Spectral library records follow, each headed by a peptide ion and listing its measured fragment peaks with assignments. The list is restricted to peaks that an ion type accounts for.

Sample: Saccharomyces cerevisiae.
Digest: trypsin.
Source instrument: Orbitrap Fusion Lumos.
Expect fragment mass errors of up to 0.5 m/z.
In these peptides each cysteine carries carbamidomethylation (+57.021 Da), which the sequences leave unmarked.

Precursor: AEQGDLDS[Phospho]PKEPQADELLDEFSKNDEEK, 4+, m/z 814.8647
129.15 : 31.4 [y1-H2O]
147.14 : 25.2 [y1]
173.08 : 100.0 [a2]
201.14 : 62.8 [b2]
258.12 : 27.5 [y2-H2O]
276.14 : 28.6 [y2]
634.31 : 37.3 [y5]
669.90 : 20.8 [y17^3+]
762.27 : 18.5 [y6]
798.46 : 18.6 [y13^2+ or b8-H3PO4]
810.46 : 16.1 [parent-H2O^4+]
843.59 : 17.2 [y21^3+]
849.31 : 51.7 [y7]
850.29 : 18.4 [y7 13C]
891.76 : 16.2 [y15^2+]
996.39 : 52.1 [y8]
997.41 : 26.8 [y8 13C]
1004.31 : 38.3 [y17^2+]
1125.58 : 29.9 [y9]
1126.58 : 17.0 [y9 13C]
1240.55 : 53.6 [y10]
1241.57 : 43.8 [y10 13C]
1353.62 : 24.5 [y11]
Estimated probability: 0.99

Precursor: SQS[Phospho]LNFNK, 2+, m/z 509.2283
129.12 : 100.0 [y1-H2O]
147.08 : 42.5 [y1]
199.02 : 30.3 [b2-NH3]
216.16 : 53.4 [b2]
243.20 : 16.5 [y2-H2O]
261.17 : 45.4 [y2]
285.10 : 32.6 [b3-H3PO4]
382.91 : 25.2 [b3]
408.01 : 45.8 [y3]
459.95 : 52.7 [parent-H3PO4^2+]
522.33 : 49.3 [y4]
523.30 : 18.5 [y4 13C]
635.34 : 30.0 [y5]
704.35 : 52.8 [y6-H3PO4]
Estimated probability: 0.99

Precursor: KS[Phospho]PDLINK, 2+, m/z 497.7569
129.12 : 100.0 [y1-H2O]
147.13 : 19.6 [y1]
198.11 : 21.6 [b2-H3PO4]
244.15 : 9.7 [y2-NH3 or y4^2+]
261.20 : 23.5 [y2]
296.10 : 9.1 [b2]
374.26 : 10.4 [y3]
487.37 : 9.8 [y4]
508.22 : 11.1 [b4]
523.31 : 21.6 [b5-H3PO4]
636.37 : 11.1 [b6-H3PO4]
699.40 : 12.4 [y6]
700.53 : 6.7 [y6 13C]
750.44 : 10.7 [b7-H3PO4]
768.42 : 11.7 [y7-H3PO4]
Estimated probability: 0.99

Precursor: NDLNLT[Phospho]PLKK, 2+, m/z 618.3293
129.13 : 96.1 [y1-H2O]
147.16 : 40.8 [y1]
202.14 : 38.2 [a2]
212.02 : 12.6 [b2-H2O]
213.02 : 13.1 [b2-NH3]
230.07 : 100.0 [b2]
275.21 : 27.7 [y2]
325.13 : 15.7 [b3-H2O]
326.18 : 18.2 [b3-NH3]
343.11 : 53.4 [b3]
485.35 : 89.7 [y4]
486.47 : 18.3 [y4 13C]
552.24 : 15.8 [b5-H2O]
568.41 : 56.1 [y5-H3PO4]
569.25 : 88.5 [parent-H3PO4^2+]
681.47 : 39.3 [y6-H3PO4]
682.44 : 11.2 [y6-H3PO4 13C]
779.56 : 20.3 [y6]
795.65 : 41.7 [y7-H3PO4]
796.52 : 15.6 [y7-H3PO4 13C]
876.45 : 11.4 [y7-NH3]
893.50 : 20.2 [y7]
908.58 : 29.1 [y8-H3PO4]
909.58 : 12.9 [y8-H3PO4 13C]
1006.62 : 19.2 [y8]
Estimated probability: 0.99

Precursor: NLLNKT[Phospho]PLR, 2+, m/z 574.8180
157.10 : 13.0 [y1-H2O]
175.03 : 22.3 [y1]
200.17 : 100.0 [a2]
228.19 : 49.0 [b2]
341.25 : 21.6 [b3]
367.26 : 9.1 [y3-H2O]
385.30 : 68.4 [y3]
386.27 : 17.3 [y3 13C]
468.25 : 46.3 [y4-H3PO4]
469.23 : 15.1 [y4-H3PO4 13C]
517.99 : 24.5 [y8^2+]
525.82 : 41.7 [parent-H3PO4^2+]
666.52 : 14.9 [b6-H3PO4]
694.34 : 12.6 [y5]
710.42 : 35.7 [y6-H3PO4]
711.43 : 17.7 [y6-H3PO4 13C]
808.38 : 12.6 [y6]
823.51 : 33.3 [y7-H3PO4]
824.53 : 17.3 [y7-H3PO4 13C]
921.50 : 15.8 [y7]
Estimated probability: 0.99